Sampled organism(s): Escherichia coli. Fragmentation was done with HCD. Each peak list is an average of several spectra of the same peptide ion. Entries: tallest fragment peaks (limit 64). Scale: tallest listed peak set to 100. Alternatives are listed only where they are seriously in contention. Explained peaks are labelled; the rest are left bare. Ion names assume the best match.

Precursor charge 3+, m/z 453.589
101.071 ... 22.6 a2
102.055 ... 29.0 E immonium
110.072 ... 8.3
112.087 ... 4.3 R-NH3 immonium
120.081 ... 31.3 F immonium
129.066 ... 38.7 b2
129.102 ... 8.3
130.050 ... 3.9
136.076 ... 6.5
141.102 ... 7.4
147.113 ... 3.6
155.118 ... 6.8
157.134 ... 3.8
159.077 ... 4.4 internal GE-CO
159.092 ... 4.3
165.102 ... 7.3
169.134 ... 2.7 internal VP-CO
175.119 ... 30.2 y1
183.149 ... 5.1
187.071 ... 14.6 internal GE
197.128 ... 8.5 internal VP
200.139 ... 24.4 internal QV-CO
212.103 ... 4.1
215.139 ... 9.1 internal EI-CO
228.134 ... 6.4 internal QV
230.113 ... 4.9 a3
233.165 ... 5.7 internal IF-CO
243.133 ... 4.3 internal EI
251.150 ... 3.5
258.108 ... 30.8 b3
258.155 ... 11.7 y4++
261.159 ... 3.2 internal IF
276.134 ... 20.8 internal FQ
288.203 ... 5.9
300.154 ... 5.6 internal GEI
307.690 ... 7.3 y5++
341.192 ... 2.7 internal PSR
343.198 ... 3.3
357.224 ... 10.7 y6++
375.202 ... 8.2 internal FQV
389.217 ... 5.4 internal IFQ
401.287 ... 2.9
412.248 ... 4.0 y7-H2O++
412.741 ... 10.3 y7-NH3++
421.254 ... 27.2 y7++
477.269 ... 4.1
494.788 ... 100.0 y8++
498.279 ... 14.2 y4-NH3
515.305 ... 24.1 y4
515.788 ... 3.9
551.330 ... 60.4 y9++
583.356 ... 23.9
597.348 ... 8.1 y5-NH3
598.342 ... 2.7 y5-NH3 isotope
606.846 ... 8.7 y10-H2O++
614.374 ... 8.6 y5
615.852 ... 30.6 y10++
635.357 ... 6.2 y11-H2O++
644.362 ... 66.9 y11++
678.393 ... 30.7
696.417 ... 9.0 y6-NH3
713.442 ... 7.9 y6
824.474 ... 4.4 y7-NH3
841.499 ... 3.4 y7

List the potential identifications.
AGEIFQVVPSRR - 99%

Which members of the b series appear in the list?
b2 and b3.

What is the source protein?
Anthranilate synthase component 1 (trpE, P00895), residues 258 to 269.

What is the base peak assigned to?
m/z 494.788 = y8++; the last 8 residues (FQVVPSRR), charge 2+.

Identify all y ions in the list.
y1, y4, y5, y6, y7, y8, y9, y10 and y11.